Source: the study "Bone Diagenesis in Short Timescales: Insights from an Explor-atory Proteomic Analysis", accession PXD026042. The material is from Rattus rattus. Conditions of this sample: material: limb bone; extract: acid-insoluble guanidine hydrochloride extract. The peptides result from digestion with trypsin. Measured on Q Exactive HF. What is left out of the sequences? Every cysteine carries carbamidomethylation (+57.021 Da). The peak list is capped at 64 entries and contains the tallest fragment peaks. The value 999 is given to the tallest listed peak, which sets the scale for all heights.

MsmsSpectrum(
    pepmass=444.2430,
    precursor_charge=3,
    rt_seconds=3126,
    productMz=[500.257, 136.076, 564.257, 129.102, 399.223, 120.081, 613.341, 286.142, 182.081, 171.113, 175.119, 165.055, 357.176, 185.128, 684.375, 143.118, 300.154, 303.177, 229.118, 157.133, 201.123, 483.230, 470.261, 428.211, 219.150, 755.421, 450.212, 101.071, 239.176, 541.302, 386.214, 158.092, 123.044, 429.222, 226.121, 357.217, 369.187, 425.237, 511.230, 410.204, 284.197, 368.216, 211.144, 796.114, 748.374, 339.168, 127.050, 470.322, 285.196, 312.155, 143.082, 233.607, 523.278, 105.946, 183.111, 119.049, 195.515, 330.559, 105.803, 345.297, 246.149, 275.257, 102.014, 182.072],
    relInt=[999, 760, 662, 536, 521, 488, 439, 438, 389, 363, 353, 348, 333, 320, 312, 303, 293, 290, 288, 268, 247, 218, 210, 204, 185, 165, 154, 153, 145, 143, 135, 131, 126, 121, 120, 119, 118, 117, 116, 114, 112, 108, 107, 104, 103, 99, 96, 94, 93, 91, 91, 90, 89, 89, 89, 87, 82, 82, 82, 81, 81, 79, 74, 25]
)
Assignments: 101.071 is imm. Q | 143.118 is a2+ | 158.092 is y1-NH3+ | 171.113 is b2+ | 175.119 is y1+ | 284.197 is b3+ | 300.154 is int(DLA) | 303.177 is y2+ | 339.168 is y5++ | 386.214 is y3-CH4SO+ | 399.223 is b4+ | 410.204 is y7++ | 450.212 is y3+ | 500.257 is y4-CH4SO+ | 564.257 is y4+ | 613.341 is y5-CH4SO+ | 684.375 is y6-CH4SO+ | 748.374 is y6+
Interpretation: IGLDLAALNM(ox)QR
Certainty: secure, 99%
Modifications: oxidation on M10 | Bond coverage: 10 of 11 | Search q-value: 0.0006 | Protein match: Eosinophil peroxidase (Epx, D3ZSY4) | Position in protein: 552-563